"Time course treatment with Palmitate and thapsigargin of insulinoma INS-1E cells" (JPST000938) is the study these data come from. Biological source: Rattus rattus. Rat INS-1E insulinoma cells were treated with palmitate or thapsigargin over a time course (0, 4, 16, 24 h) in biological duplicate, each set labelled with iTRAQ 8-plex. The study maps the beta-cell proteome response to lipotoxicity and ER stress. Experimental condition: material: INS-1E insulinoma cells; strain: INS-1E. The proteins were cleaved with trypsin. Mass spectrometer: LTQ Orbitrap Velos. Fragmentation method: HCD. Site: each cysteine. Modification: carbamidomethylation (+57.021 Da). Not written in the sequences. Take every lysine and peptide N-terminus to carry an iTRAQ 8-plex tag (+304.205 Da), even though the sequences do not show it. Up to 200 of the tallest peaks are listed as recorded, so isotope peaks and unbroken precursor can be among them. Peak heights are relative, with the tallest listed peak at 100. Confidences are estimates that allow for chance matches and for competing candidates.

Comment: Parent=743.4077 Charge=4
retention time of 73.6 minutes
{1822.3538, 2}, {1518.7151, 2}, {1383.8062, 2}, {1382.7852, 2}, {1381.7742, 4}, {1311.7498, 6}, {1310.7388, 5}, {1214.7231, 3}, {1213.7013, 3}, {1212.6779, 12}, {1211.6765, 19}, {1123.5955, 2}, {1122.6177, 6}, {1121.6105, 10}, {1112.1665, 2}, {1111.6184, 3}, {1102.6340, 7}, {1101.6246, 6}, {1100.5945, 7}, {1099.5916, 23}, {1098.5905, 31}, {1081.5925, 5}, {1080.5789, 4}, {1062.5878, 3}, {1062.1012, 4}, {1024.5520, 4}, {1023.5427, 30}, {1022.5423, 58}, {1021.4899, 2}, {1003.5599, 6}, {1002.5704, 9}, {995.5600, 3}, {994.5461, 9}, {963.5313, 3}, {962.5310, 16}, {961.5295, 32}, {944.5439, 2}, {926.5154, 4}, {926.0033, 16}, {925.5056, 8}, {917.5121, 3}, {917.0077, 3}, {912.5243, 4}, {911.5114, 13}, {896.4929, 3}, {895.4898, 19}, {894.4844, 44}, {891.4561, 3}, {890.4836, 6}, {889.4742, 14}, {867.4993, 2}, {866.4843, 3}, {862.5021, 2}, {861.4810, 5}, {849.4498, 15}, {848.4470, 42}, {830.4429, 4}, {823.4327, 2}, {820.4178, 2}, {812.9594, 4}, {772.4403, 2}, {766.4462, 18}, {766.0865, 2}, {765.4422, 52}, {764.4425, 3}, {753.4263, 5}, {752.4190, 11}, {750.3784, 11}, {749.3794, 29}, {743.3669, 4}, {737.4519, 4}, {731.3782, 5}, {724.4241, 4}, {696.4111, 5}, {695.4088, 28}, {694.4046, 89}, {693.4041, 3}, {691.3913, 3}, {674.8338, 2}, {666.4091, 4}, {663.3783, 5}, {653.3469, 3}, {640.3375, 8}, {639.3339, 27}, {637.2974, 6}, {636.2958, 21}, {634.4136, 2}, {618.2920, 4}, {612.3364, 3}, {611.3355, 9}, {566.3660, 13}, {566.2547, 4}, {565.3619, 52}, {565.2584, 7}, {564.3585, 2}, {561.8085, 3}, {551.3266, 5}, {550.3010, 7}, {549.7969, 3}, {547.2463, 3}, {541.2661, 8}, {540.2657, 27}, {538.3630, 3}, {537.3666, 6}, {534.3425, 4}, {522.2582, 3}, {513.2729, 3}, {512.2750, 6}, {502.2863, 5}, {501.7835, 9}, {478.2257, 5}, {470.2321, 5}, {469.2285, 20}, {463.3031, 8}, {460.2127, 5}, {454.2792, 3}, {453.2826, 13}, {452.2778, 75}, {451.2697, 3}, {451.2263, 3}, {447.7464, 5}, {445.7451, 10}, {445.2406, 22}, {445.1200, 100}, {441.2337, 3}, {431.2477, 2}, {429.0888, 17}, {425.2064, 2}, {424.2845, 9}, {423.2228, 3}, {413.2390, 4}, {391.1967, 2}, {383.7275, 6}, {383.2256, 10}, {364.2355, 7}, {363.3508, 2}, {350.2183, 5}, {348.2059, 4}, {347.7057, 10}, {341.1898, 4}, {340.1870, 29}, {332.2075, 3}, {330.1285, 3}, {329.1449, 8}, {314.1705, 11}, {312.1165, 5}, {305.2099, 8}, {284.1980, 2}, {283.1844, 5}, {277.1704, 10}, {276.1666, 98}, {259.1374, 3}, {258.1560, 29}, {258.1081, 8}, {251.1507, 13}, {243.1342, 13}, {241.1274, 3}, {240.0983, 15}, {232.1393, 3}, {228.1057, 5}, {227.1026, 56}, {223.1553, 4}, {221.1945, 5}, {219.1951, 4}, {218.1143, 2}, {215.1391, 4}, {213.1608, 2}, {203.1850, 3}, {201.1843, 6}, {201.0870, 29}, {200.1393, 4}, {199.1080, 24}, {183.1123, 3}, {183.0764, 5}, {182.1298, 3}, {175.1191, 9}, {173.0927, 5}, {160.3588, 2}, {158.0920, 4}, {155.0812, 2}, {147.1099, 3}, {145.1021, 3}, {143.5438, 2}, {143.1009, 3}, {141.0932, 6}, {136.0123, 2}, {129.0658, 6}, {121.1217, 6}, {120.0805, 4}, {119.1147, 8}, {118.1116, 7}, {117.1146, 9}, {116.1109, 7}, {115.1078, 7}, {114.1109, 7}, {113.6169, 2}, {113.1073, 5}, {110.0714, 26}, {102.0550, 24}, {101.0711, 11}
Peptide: FIEAEQVPELEAVLHLVIASSDTR (confidence 99%)
Modifications: only the fixed ones; Calculated mass: 2969.6017 Da; Precursor mass error: +0.0 ppm; Neutral mass: 2969.602 Da; Residues whose order the peaks leave open: P8-E11
Peak identities: 175.1191: y1; 276.1666: y2; 391.1967: y3; 478.2257: y4; 565.2584: y5; 636.2958: y6; 749.3794: y7; 848.4470: y8; 961.5295: y9; 1098.5905: y10; 549.7969: y10++; 1211.6765: y11; 1310.7388: y12; 1381.7742: y13; 691.3913: y13++; 925.5056: y17++; 452.2778: b1; 565.3619: b2; 694.4046: b3; 765.4422: b4; 894.4844: b5; 1022.5423: b6; 1121.6105: b7; 1062.1012: b16++; 1111.6184: b17++; 158.0920: y1-NH3; 258.1560: y2-H2O; 259.1374: y2-NH3; 460.2127: y4-H2O; 547.2463: y5-H2O; 618.2920: y6-H2O; 731.3782: y7-H2O; 830.4429: y8-H2O; 1080.5789: y10-H2O; 424.2845: a1; 537.3666: a2; 666.4091: a3; 737.4519: a4; 866.4843: a5; 994.5461: a6; 173.0927: int. EA-CO; 183.0764: int. EA-H2O; 199.1080: int. PE-CO; 201.0870: int. EA; 213.1608: int. VL; 215.1391: int. IE-CO; 223.1553: int. LH-CO; 227.1026: int. PE; 240.0983: int. EQ-H2O; 243.1342: int. IE; 251.1507: int. LH; 258.1081: int. EQ; 284.1980: int. AVL; 312.1165: int. EAE-H2O; 314.1705: int. IEA; 329.1449: int. AEQ; 330.1285: int. EAE; 340.1870: int. PEL; 350.2183: int. VLH; 364.2355: int. LHL; 413.2390: int. LEAV; 463.3031: int. VLHL; 469.2285: int. PELE; 540.2657: int. PELEA; 639.3339: int. PELEAV; 101.0711: Q immonium; 102.0550: E immonium; 110.0714: H immonium; 305.2099: cleaved tag; 113.1073: reporter; 114.1109: reporter; 115.1078: reporter; 116.1109: reporter; 117.1146: reporter; 118.1116: reporter; 119.1147: reporter; 121.1217: reporter; 228.1057: int. PE iso1; 277.1704: y2 iso1; 341.1898: int. PEL iso1; 453.2826: b1 iso1; 454.2792: b1 iso2; 470.2321: int. PELE iso1; 538.3630: a2 iso1; 541.2661: int. PELEA iso1; 566.2547: y5 iso1; 566.3660: b2 iso1; 637.2974: y6 iso1; 640.3375: int. PELEAV iso1; 695.4088: b3 iso1; 696.4111: b3 iso2; 750.3784: y7 iso1; 766.4462: b4 iso1; 849.4498: y8 iso1; 867.4993: a5 iso1; 895.4898: b5 iso1; 896.4929: b5 iso2; 926.0033: y17++ iso1; 926.5154: y17++ iso2; 962.5310: y9 iso1; 963.5313: y9 iso2; 995.5600: a6 iso1; 1023.5427: b6 iso1; 1024.5520: b6 iso2; 1062.5878: b16++ iso1; 1081.5925: y10-H2O iso1; 1099.5916: y10 iso1; 1100.5945: y10 iso2; 1122.6177: b7 iso1; 1212.6779: y11 iso1; 1213.7013: y11 iso2; 1214.7231: y11 iso3; 1311.7498: y12 iso1; 1382.7852: y13 iso1; 1383.8062: y13 iso2